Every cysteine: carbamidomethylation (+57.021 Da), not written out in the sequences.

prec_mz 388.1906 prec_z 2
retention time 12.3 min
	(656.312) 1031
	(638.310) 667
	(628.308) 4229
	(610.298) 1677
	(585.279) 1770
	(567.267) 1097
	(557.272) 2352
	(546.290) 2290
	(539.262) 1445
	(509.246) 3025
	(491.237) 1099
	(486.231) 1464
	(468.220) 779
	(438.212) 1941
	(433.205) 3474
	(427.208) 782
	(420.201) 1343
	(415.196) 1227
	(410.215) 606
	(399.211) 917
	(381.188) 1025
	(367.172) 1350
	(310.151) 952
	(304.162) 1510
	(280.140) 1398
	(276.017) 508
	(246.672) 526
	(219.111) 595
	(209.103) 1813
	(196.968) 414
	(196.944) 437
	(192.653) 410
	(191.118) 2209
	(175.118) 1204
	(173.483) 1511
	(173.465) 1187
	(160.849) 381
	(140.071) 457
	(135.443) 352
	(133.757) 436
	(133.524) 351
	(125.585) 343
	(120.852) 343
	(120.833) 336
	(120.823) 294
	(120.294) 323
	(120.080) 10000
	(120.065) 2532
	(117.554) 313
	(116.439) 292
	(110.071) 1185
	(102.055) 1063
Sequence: FAAHTGAT (high, 99%)
Mods: none
Elemental formula: C34H50N10O11
Monoisotopic mass: 774.3661 Da
Error: +0.8 ppm
Precursor neutral mass: 774.367 Da
Cleavage: one end was not made by the enzyme
Order taken from the database: T5-G6
Annotation:
102.055	y1-H2O
110.071	imm(H)
120.065	y1
120.080	imm(F)
191.118	a2
209.103	int(AH)
219.111	b2
280.140	int(AAH)
310.151	int(AHT)
367.172	int(AHTG)
381.188	int(AAHT)
399.211	a4
427.208	b4
468.220	y5-H2O
486.231	y5
539.262	y6-H2O
557.272	y6
567.267	b6-H2O
585.279	b6
610.298	y7-H2O
628.308	y7
638.310	b7-H2O
656.312	b7

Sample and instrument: The biological source of the sample is Schizosaccharomyces japonicus. Conditions of this sample: material: vegetative cells; genotype: parental strain (untagged); treatment: no bait (parental control); extract: streptavidin enrichment of biotinylated proteins. enzyme=trypsin. Run on Orbitrap Fusion, fragmented with HCD.